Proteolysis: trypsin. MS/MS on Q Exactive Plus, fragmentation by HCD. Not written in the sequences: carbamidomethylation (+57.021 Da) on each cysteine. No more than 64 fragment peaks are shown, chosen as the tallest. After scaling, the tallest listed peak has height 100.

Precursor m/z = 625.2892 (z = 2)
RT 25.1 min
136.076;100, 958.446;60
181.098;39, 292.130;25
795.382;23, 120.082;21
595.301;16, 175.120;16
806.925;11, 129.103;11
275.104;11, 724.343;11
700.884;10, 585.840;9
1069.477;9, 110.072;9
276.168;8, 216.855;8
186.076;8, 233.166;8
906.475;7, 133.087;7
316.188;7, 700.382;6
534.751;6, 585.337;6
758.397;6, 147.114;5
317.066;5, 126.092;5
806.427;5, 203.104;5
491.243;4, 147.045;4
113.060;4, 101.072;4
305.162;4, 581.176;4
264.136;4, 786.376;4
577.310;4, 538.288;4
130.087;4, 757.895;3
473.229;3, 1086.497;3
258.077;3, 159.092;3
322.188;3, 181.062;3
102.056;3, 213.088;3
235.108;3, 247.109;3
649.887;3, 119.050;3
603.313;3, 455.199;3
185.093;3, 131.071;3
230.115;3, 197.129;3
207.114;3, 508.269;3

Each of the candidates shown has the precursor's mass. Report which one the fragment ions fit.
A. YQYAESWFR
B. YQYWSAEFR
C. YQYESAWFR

YQYAESWFR, listed as A. For the b and y ions, the match counts are 10 for A, 8 for B and 8 for C.

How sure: confident, 99%
Fragment ions:
101.072  immonium Q
102.056  immonium E
120.082  immonium F
136.076  immonium Y
159.092  immonium W
175.120  y1
207.114  YA-28 internal
235.108  YA internal
264.136  a2
275.104  b2-17
292.130  b2
305.162  y2-17
322.188  y2
455.199  b3
491.243  y3-17
508.269  y3
534.751  y8-18(2+)
595.301  y4
724.343  y5
795.382  y6
958.446  y7
1069.477  y8-17
1086.497  y8